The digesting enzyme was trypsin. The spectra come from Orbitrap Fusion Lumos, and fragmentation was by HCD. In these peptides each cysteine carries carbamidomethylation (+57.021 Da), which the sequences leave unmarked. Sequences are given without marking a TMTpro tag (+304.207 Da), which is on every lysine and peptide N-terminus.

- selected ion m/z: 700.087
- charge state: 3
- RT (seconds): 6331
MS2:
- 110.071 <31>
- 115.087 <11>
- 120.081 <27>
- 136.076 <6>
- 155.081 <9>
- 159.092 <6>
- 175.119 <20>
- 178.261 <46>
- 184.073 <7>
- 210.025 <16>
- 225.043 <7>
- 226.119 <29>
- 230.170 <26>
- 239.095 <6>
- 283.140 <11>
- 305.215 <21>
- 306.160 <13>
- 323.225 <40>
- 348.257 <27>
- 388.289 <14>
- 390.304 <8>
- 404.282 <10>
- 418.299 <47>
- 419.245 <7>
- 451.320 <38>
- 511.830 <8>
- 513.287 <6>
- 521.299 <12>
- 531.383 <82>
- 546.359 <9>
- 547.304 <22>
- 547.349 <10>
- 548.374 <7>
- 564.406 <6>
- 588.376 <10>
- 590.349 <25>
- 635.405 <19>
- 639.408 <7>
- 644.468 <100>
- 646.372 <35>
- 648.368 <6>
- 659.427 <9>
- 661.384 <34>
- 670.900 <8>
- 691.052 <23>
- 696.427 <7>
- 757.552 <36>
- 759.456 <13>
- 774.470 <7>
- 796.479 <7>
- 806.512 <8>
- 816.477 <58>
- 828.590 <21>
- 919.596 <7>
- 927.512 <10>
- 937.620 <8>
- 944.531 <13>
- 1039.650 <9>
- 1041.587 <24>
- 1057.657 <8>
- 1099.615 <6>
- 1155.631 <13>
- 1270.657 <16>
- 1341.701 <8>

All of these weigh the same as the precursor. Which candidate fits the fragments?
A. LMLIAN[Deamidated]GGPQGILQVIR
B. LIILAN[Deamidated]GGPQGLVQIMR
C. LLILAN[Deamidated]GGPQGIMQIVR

(B)
Looking at matched b and y ions, we get 2 for A, 19 for B and 16 for C.

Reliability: 99%
Ions assigned:
* 155.081 = internal GP
* 175.119 = y1
* 226.119 = internal PQ
* 283.140 = internal GPQ
* 305.215 = cleaved tag
* 306.160 = y2
* 390.304 = a1
* 418.299 = b1
* 419.245 = y3
* 521.299 = y9^2+
* 531.383 = b2
* 547.304 = y4
* 644.468 = b3
* 646.372 = y5
* 757.552 = b4
* 759.456 = y6
* 816.477 = y7
* 828.590 = b5
* 927.512 = y8-NH3
* 944.531 = y8
* 1039.650 = b8-H2O
* 1041.587 = y9
* 1057.657 = b8
* 1155.631 = y11
* 1270.657 = y12
* 1341.701 = y13